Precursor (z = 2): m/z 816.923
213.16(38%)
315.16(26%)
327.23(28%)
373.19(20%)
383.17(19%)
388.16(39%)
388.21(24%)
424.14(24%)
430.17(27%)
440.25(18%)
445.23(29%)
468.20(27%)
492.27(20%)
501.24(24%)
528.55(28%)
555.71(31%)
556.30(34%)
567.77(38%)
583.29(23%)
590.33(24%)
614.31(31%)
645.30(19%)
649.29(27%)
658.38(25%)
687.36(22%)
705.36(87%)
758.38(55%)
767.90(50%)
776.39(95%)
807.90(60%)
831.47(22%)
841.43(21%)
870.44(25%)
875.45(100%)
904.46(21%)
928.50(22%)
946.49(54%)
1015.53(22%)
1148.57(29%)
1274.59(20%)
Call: VIAAMNSAVADVSQTR
Probability correct: 0.90
Modified residues: none | Molecular formula: C67H117N21O24S | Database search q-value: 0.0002 | Source protein: Plant intracellular Ras-group-related LRR protein 1-like (LOC104244157, A0A1U7Y0S5) | Position in protein: 62-77 | Measured neutral mass: 1631.831 Da
Ions assigned: 590.33 (y5) | 705.36 (y6) | 776.39 (y7) | 875.45 (y8) | 946.49 (y9) | 213.16 (b2) | 687.36 (b7) | 758.38 (b8) | 928.50 (b10) | 1015.53 (y10-H2O) | 583.29 (b6-NH3) | 315.16 (internal-VSQ)

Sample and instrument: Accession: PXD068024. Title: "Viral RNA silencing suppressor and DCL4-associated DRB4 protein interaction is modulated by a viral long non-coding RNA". organism=Nicotiana benthamiana. Sample details: material: leaf; treatment: TurboID-EYFP-p14 (bait); extract: streptavidin enrichment of biotinylated proteins; dose: 200 µM biotin; time: 40 h post-infiltration plus 6 h biotin; method: timsTOF Pro 2, DDA. Proteins were subjected to digestion with trypsin.